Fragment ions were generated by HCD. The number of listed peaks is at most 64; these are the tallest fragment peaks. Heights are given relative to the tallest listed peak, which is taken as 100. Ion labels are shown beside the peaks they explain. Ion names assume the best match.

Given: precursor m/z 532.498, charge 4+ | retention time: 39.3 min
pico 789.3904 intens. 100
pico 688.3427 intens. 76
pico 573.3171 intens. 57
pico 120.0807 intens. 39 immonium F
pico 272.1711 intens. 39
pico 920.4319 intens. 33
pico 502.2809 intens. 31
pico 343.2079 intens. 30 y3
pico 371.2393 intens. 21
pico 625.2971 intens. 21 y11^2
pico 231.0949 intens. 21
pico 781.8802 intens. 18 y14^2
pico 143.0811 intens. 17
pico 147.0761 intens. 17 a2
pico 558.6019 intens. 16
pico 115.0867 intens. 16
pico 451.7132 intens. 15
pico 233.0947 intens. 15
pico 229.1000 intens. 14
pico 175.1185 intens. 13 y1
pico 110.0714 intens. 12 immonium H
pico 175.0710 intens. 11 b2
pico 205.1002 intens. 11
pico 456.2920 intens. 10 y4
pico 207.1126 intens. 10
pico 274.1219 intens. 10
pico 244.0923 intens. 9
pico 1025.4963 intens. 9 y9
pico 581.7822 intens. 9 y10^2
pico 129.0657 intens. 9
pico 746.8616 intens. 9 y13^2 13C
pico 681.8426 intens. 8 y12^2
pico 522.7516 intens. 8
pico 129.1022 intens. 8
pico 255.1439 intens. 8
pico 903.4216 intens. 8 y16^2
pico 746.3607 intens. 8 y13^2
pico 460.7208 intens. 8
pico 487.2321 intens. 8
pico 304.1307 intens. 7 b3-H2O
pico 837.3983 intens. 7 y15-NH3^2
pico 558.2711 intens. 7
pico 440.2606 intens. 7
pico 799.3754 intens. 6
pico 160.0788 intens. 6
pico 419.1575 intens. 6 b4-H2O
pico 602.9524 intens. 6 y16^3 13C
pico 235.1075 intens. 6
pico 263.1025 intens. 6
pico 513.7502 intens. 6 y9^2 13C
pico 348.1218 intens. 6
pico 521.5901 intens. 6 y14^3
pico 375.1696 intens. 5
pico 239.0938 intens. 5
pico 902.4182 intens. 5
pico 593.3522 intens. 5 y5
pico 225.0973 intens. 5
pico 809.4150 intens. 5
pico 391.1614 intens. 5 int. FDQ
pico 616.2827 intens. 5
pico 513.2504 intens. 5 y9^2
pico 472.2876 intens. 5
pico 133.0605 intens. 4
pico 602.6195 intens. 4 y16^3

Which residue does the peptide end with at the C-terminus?
Arginine, i.e. R.

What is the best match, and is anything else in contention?
SSFDQAEISHSESEHLPAR (confidence 0.95)
Probable co-eluting peptide: AAMTDAMVPR [z=2] - 143.0811: b2, 272.1711: y2, 274.1219: b3, 371.2393: y3, 375.1696: b4, 502.2809: y4, 573.3171: y5, 688.3427: y6, 789.3904: y7, 920.4319: y8